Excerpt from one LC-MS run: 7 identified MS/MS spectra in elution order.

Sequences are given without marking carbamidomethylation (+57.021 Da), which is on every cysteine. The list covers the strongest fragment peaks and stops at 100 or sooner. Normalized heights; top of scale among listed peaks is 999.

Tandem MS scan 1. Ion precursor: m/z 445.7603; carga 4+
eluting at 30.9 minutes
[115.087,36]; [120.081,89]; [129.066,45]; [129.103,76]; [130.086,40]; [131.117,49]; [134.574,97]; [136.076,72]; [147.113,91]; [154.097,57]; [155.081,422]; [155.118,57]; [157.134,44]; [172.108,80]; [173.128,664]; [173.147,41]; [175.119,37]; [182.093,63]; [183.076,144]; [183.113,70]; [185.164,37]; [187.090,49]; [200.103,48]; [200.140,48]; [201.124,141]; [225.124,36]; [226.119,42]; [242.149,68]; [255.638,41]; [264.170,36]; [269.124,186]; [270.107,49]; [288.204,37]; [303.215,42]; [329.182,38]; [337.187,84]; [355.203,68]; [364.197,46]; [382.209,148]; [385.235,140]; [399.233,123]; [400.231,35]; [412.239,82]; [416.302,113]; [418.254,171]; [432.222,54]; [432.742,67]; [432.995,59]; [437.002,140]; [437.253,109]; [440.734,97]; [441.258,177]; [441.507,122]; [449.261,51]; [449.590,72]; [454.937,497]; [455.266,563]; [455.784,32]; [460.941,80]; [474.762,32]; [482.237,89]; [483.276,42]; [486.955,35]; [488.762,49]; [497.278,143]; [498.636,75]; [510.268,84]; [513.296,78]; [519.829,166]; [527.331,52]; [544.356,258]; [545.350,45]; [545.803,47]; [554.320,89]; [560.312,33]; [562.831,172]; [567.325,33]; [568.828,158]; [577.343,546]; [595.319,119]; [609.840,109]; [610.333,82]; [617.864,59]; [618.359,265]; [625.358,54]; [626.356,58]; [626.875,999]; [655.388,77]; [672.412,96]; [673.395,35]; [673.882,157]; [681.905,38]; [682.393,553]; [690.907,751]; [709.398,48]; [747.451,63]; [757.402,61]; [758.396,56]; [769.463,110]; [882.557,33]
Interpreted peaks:
| m/z | ion |
|---|---|
| 147.113 | y1 |
| 303.215 | y2 |
| 416.302 | y3 |
| 544.356 | y4 |
| 672.412 | y5 |
| 769.463 | y6 |
| 385.235 | y6++ |
| 882.557 | y7 |
| 519.829 | y8++ |
| 577.343 | y9++ |
| 626.875 | y10++ |
| 418.254 | y10+++ |
| 690.907 | y11++ |
| 460.941 | y11+++ |
| 747.451 | y12++ |
| 498.636 | y12+++ |
| 200.103 | b2 |
| 129.103 | y1-H2O |
| 130.086 | y1-NH3 |
| 200.140 | y3-NH3++ |
| 527.331 | y4-NH3 |
| 264.170 | y4-NH3++ |
| 655.388 | y5-NH3 |
| 568.828 | y9-NH3++ |
| 617.864 | y10-H2O++ |
| 618.359 | y10-NH3++ |
| 681.905 | y11-H2O++ |
| 682.393 | y11-NH3++ |
| 182.093 | b2-H2O |
| 183.076 | b2-NH3 |
| 269.124 | b3-H2O |
| 270.107 | b3-NH3 |
| 382.209 | b4-H2O |
| 510.268 | b5-H2O |
| 440.734 | b8-H2O++ |
| 497.278 | b9-H2O++ |
| 545.803 | b10-H2O++ |
| 609.840 | b11-H2O++ |
| 610.333 | b11-NH3++ |
| 172.108 | a2 |
| 441.258 | parent-H2O++++ |
| 441.507 | parent-NH3++++ |
| 173.128 | internal SL-CO |
| 183.113 | internal SL-H2O |
| 201.124 | internal SL |
| 226.119 | internal PQ |
| 242.149 | internal LQ |
| 329.182 | internal SLQ |
Best hit: QASLQVDRLPQQIRK
How sure: confident
Next best: -
Theoretical neutral mass: 1779.0115 Da; Precursor error: +0.3 ppm; Neutral mass: 1779.012 Da

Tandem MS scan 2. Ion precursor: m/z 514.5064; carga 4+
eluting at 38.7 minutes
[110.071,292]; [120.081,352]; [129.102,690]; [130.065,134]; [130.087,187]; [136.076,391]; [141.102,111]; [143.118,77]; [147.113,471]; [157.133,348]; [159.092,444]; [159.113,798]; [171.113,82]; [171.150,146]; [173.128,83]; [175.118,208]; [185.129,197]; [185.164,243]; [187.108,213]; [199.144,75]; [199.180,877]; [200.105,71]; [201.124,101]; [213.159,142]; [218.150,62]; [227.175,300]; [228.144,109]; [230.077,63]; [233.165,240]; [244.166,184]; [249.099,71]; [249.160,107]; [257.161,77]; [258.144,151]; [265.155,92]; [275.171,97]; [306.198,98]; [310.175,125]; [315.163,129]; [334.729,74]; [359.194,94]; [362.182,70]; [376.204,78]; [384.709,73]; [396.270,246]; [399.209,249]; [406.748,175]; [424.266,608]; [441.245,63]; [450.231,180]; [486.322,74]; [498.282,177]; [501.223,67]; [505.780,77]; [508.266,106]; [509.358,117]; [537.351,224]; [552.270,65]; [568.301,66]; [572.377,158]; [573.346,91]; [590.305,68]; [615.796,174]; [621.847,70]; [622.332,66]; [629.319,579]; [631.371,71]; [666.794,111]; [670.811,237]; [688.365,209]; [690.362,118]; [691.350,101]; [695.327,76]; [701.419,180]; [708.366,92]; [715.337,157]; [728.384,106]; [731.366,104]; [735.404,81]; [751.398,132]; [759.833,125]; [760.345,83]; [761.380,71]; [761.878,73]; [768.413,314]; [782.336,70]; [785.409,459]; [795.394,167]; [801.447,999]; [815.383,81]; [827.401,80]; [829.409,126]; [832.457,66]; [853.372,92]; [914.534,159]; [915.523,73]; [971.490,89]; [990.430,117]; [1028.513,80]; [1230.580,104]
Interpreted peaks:
| m/z | ion |
|---|---|
| 147.113 | y1 |
| 275.171 | y2 |
| 782.336 | y6 |
| 853.372 | y7 |
| 990.430 | y8 |
| 666.794 | y11++ |
| 759.833 | y12++ |
| 228.144 | b2 |
| 424.266 | b4 |
| 537.351 | b5 |
| 129.102 | y1-H2O |
| 130.087 | y1-NH3 |
| 257.161 | y2-H2O |
| 258.144 | y2-NH3 |
| 396.270 | a4 |
| 509.358 | a5 |
| 110.071 | imm. H |
| 136.076 | imm. Y |
| 159.092 | imm. W |
Best hit: RAPVIWDNIHANDYDQK
How sure: confident
Next best: -
Theoretical neutral mass: 2053.9970 Da; Precursor error: -0.2 ppm; Neutral mass: 2053.996 Da

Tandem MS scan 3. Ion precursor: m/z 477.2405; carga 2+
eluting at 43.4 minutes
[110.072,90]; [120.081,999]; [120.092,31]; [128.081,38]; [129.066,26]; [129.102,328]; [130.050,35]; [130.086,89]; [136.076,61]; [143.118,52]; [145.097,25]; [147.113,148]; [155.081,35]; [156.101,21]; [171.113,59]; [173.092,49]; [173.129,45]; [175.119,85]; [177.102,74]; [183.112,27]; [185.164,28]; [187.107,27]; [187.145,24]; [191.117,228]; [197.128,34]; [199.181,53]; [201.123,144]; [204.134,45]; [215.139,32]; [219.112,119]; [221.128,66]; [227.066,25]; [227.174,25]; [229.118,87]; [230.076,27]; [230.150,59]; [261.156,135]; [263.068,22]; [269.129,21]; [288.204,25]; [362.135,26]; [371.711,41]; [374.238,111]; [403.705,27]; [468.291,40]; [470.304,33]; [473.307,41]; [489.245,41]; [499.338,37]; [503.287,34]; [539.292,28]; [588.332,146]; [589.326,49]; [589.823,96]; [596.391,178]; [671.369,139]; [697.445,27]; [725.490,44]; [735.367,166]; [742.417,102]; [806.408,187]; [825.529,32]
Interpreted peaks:
| m/z | ion |
|---|---|
| 147.113 | y1 |
| 204.134 | y2 |
| 261.156 | y3 |
| 374.238 | y4 |
| 473.307 | y5 |
| 588.332 | y6 |
| 735.367 | y7 |
| 806.408 | y8 |
| 403.705 | y8++ |
| 219.112 | b2 |
| 129.102 | y1-H2O |
| 130.086 | y1-NH3 |
| 187.107 | y2-NH3 |
| 671.369 | y7-CH4SO |
| 191.117 | a2 |
| 143.118 | internal IG-CO |
| 171.113 | internal IG |
| 263.068 | internal M(ox)D |
| 362.135 | internal M(ox)DV |
| 120.081 | imm. F |
Best hit: FAM(ox)DVIGGK
How sure: confident
Next best: -
Theoretical neutral mass: 952.4688 Da; Precursor error: -2.5 ppm; Neutral mass: 952.466 Da

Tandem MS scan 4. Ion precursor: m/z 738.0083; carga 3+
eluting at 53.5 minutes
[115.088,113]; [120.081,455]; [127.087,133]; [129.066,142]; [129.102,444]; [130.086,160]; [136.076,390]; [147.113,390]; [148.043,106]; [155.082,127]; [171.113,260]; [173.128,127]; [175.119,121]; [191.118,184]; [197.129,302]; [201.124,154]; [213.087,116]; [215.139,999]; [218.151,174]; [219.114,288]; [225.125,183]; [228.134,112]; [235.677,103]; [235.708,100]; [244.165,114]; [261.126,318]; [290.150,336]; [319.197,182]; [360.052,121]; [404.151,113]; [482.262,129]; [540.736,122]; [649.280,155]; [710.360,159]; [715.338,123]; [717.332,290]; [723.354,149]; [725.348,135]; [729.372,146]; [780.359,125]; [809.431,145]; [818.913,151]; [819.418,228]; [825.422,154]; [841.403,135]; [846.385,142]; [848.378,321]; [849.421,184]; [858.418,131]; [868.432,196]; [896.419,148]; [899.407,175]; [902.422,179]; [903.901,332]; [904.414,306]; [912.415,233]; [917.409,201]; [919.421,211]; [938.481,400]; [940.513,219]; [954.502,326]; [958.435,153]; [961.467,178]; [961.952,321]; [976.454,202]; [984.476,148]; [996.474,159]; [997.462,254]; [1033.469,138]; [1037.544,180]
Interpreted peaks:
| m/z | ion |
|---|---|
| 147.113 | y1 |
| 849.421 | y7 |
| 717.332 | y12++ |
| 848.378 | y14++ |
| 912.415 | y15++ |
| 961.952 | y16++ |
| 997.462 | y17++ |
| 219.114 | b2 |
| 290.150 | b3 |
| 1033.469 | b18++ |
| 129.102 | y1-H2O |
| 130.086 | y1-NH3 |
| 903.901 | y15-NH3++ |
| 191.118 | a2 |
| 120.081 | imm. F |
Best hit: AFAVQFDGPDWERTPCSTK
How sure: fairly confident
Next best: -
Theoretical neutral mass: 2211.0055 Da; Precursor error: -1.1 ppm; Neutral mass: 2211.003 Da

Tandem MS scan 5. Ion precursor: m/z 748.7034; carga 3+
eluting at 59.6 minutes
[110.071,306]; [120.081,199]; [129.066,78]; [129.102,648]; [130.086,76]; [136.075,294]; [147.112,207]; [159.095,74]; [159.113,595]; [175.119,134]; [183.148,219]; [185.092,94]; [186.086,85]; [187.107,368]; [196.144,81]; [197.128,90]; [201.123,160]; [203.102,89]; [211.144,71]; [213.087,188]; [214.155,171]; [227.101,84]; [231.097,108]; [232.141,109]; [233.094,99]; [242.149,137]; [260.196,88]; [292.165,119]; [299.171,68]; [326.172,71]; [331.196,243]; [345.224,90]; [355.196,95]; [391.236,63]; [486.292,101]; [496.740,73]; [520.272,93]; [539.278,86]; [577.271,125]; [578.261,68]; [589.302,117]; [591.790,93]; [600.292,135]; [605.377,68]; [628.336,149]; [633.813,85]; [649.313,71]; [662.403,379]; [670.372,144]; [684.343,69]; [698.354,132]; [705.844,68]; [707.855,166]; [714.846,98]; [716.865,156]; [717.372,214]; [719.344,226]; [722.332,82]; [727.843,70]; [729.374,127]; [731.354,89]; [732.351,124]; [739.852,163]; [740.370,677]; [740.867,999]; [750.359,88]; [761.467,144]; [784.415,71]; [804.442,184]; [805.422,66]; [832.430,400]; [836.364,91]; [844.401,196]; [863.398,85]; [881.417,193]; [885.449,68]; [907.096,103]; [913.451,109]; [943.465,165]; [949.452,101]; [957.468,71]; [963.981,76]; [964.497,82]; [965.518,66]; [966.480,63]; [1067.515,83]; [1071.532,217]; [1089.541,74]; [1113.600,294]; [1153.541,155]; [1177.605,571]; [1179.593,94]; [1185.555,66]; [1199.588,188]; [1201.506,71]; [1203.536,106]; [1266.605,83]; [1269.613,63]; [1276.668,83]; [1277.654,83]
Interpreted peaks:
| m/z | ion |
|---|---|
| 175.119 | y1 |
| 232.141 | y2 |
| 345.224 | y3 |
| 605.377 | y5 |
| 662.403 | y6 |
| 761.467 | y7 |
| 965.518 | y9 |
| 1177.605 | y11 |
| 589.302 | y11++ |
| 1276.668 | y12 |
| 784.415 | y14++ |
| 913.451 | y16++ |
| 963.981 | y17++ |
| 187.107 | b2 |
| 1067.515 | b9 |
| 1113.600 | y11-CH4SO |
| 159.113 | a2 |
| 391.236 | internal YKV |
| 520.272 | internal EYKV |
| 120.081 | imm. F |
| 136.075 | imm. Y |
Best hit: SVMTEEYKVPDGM(ox)VGFIIGR
How sure: confident
Next best: -
Theoretical neutral mass: 2243.0966 Da; Precursor error: -3.7 ppm; Neutral mass: 2243.088 Da

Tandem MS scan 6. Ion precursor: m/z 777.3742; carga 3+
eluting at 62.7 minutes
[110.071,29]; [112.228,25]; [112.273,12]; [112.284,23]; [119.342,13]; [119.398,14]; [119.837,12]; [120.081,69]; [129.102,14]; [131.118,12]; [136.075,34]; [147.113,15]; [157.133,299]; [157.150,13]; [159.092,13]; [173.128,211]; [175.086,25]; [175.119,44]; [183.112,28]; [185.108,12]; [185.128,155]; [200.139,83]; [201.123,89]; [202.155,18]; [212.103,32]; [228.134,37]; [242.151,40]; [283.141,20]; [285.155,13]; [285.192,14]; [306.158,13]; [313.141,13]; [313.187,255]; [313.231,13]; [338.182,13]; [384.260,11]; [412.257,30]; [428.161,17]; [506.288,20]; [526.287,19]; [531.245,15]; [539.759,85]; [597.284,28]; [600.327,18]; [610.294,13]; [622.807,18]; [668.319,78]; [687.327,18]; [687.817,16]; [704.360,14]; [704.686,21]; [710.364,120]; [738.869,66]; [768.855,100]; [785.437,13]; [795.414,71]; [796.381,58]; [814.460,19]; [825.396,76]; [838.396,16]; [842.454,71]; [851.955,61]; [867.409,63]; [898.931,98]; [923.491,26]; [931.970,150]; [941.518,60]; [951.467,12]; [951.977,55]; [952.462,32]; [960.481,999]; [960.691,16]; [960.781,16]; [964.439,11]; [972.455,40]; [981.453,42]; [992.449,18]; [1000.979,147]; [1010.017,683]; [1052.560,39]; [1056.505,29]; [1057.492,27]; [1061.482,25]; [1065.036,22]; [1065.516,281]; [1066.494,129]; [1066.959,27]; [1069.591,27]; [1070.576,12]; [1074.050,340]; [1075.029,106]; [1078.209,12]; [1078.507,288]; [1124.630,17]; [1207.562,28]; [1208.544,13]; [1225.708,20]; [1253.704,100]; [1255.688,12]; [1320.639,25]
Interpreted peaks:
| m/z | ion |
|---|---|
| 175.119 | y1 |
| 785.437 | y7 |
| 842.454 | y8 |
| 622.807 | y12++ |
| 687.327 | y13++ |
| 768.855 | y14++ |
| 825.396 | y15++ |
| 898.931 | y16++ |
| 972.455 | y17++ |
| 1000.979 | y18++ |
| 1065.516 | y19++ |
| 201.123 | b2 |
| 1078.507 | b20++ |
| 992.449 | y18-NH3++ |
| 1056.505 | y19-H2O++ |
| 183.112 | b2-H2O |
| 173.128 | a2 |
| 120.081 | imm. F |
| 136.075 | imm. Y |
Best hit: SLEGFFIYEEEGSGVPGSNRR
How sure: confident
Next best: -
Theoretical neutral mass: 2329.0975 Da; Precursor error: +1.4 ppm; Neutral mass: 2329.101 Da

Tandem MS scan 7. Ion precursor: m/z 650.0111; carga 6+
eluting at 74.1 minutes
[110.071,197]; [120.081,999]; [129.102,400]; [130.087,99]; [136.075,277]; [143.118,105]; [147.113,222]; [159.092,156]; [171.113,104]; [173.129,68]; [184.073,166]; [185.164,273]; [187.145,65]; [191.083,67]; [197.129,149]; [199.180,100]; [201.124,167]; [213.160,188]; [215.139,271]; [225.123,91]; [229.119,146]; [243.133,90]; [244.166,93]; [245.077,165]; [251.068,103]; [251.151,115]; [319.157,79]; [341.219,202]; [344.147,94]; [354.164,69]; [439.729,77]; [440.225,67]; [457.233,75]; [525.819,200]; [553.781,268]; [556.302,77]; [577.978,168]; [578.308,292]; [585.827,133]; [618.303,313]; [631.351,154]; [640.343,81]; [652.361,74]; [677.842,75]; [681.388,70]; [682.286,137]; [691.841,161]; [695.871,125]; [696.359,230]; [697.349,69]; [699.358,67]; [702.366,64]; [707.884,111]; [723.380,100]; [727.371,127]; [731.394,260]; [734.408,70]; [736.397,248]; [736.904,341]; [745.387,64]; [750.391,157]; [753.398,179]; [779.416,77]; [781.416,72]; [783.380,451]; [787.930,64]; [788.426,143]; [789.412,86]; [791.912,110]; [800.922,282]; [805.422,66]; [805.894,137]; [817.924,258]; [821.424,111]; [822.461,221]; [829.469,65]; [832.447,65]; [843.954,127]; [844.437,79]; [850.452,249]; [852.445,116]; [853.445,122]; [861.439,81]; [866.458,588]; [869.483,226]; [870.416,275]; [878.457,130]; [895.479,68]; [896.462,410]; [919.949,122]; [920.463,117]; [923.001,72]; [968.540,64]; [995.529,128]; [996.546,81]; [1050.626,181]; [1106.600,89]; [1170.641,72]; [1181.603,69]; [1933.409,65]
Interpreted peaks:
| m/z | ion |
|---|---|
| 147.113 | y1 |
| 244.166 | y2 |
| 341.219 | y3 |
| 171.113 | y3++ |
| 1050.626 | y9 |
| 525.819 | y9++ |
| 817.924 | y14++ |
| 866.458 | y15++ |
| 577.978 | y15+++ |
| 923.001 | y16++ |
| 319.157 | b5++ |
| 750.391 | b6 |
| 821.424 | b7 |
| 878.457 | b8 |
| 439.729 | b8++ |
| 553.781 | b10++ |
| 618.303 | b11++ |
| 691.841 | b12++ |
| 805.894 | b14++ |
| 870.416 | b15++ |
| 919.949 | b16++ |
| 129.102 | y1-H2O |
| 130.087 | y1-NH3 |
| 850.452 | a8 |
| 344.147 | internal DEV |
| 457.233 | internal LDEV |
| 682.286 | internal PPGEWD |
| 110.071 | imm. H |
| 120.081 | imm. F |
| 159.092 | imm. W |
| 578.308 | y15+++ iso1 |
Best hit: DRHDLIAGIDEFLDEVIVLPPGEWDPTIRIEPPK
How sure: confident
Next best: -
Theoretical neutral mass: 3894.0204 Da; Precursor error: +0.7 ppm; Neutral mass: 3894.023 Da

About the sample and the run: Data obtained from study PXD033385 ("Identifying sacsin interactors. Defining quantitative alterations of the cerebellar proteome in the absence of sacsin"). Species listed for the study: Homo sapiens and Mus musculus. The sample: strain: C57BL/6; material: cerebellum; genotype: wild type; extract: whole tissue lysate (8 M urea); method: Orbitrap Exploris 480. Protease: trypsin. Peptides were fragmented with HCD.